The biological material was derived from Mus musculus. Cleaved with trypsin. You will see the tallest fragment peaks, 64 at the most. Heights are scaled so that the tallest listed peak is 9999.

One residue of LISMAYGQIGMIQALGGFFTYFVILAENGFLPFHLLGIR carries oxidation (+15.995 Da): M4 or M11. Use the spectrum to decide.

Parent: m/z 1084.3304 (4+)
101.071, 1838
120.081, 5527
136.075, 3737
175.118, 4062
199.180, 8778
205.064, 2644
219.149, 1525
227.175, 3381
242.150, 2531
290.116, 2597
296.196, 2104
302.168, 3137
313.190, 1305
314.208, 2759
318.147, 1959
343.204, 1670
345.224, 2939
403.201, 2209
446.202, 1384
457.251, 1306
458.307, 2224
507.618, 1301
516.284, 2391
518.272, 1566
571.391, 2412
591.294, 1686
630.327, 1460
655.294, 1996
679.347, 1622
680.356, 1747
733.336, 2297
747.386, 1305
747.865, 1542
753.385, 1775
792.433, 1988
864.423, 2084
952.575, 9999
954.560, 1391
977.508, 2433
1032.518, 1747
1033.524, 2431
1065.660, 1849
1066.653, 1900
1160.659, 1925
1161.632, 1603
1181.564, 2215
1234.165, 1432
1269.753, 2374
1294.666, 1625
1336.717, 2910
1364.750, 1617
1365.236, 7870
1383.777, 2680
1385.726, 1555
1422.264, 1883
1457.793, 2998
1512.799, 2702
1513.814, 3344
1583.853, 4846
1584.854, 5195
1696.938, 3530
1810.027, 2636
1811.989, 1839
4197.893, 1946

A fit to b5 at 516.284, b8 at 864.423 and b9 at 977.508 is obtained with M11 and not with M4. Assigned site M11: LISMAYGQIGM[Oxidation]IQALGGFFTYFVILAENGFLPFHLLGIR.

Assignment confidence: confident, 99%
Peak annotations:
175.118: y1
345.224: y3
458.307: y4
571.391: y5
952.575: y8
1065.660: y9
1269.753: y11
1383.777: y12
1583.853: y14
792.433: y14(2+)
1696.938: y15
1810.027: y16
1160.659: y20(2+)
1234.165: y21(2+)
1364.750: y24(2+)
227.175: b2
314.208: b3
516.284: b5
679.347: b6
864.423: b8
977.508: b9
1181.564: b11
1294.666: b12
296.196: b3-H2O
199.180: a2
205.064: internal GM[Oxidation]
242.150: internal QI
290.116: internal SMA
318.147: internal IGM[Oxidation]
403.201: internal ISMA
446.202: internal QIGM[Oxidation]
101.071: imm Q
120.081: imm F
136.075: imm Y
1584.854: y14 13C